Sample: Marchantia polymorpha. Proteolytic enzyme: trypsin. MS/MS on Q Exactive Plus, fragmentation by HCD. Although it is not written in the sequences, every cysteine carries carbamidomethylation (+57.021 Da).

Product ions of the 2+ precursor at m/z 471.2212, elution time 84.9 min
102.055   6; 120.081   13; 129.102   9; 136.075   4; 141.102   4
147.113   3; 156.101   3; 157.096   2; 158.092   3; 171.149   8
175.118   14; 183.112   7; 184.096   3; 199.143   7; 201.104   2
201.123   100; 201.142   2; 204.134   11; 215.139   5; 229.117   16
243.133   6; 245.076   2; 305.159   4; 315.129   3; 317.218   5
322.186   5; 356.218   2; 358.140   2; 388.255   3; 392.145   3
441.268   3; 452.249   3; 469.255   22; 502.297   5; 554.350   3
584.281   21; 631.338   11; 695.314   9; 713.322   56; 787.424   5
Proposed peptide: DLEDFFR
Probability correct: 99%
Alternatives: nothing close
Formula: C43H60N10O14
Calculated mass: 940.4290 Da
Error: -1.3 ppm
Explained intensity: 72%
Precursor neutral mass: 940.428 Da
Order not fixed by the main ion series: D1-L2
Assignments: y1 (175.118), y2 (322.186), y3 (469.255), y4 (584.281), y5 (713.322), b2 (229.117), y1-NH3 (158.092), y2-NH3 (305.159), y5-H2O (695.314), a2 (201.123), int LE-CO (215.139), int LE (243.133), int ED (245.076), int EDF (392.145), imm(E) (102.055), imm(F) (120.081)
Probable second peptide in the scan: VVLELAGVENALGK, 3+, precursor 471.28. Ions: y1 (147.113), b2 (199.143), y2 (204.134), y3 (317.218), y4 (388.255), b4 (441.268), y5 (502.297), b5 (554.350), y6 (631.338), y8 (787.424)